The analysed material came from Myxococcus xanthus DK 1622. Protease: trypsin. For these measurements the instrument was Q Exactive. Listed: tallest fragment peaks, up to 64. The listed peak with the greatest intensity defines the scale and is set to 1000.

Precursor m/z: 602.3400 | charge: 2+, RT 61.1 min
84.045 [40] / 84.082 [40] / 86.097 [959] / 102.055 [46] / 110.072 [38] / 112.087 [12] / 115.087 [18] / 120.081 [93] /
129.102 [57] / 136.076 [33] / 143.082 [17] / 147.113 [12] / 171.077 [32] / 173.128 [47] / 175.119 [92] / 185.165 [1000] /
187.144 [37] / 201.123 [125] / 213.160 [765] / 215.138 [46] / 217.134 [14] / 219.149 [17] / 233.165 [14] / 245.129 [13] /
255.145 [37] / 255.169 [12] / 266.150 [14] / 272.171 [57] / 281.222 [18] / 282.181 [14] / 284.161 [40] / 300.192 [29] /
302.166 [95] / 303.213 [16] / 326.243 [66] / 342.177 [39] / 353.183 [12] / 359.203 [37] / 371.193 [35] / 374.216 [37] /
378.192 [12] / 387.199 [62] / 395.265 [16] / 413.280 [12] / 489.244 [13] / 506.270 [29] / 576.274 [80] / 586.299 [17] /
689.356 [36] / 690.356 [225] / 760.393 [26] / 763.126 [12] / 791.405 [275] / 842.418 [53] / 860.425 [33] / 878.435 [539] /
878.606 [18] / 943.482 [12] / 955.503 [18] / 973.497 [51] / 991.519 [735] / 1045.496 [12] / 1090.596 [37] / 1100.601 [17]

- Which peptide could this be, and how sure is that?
  LVLSTSPFSPR [confident, 99%]

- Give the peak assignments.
  86.10 immonium L/I; 112.09 immonium R-NH3; 120.08 immonium F; 173.13 int LS-CO; 175.12 y_1; 185.17 a_2; 201.12 int LS; 213.16 b_2; 217.13 int PF-CO; 245.13 int PF; 255.15 y_2-NH3; 272.17 y_2; 282.18 int VLS-H2O; 300.19 int VLS; 302.17 y_5++; 326.24 b_3; 342.18 y_3-NH3; 359.20 y_3; 387.20 y_7-H2O++; 395.27 b_4-H2O; 413.28 b_4; 489.24 y_4-NH3; 506.27 y_4; 586.30 y_5-NH3; 690.36 y_6; 791.41 y_7; 860.43 y_8-H2O; 878.44 y_8; 991.52 y_9; 1090.60 y_10

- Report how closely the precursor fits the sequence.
  By calculation the m/z is 602.3402, which means an error of -0.4 ppm.

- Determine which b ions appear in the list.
  b2, b3 and b4.

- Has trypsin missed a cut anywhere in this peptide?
  The peptide contains none.

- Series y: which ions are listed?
  y1, y2, y3, y4, y5, y6, y7, y8, y9 and y10.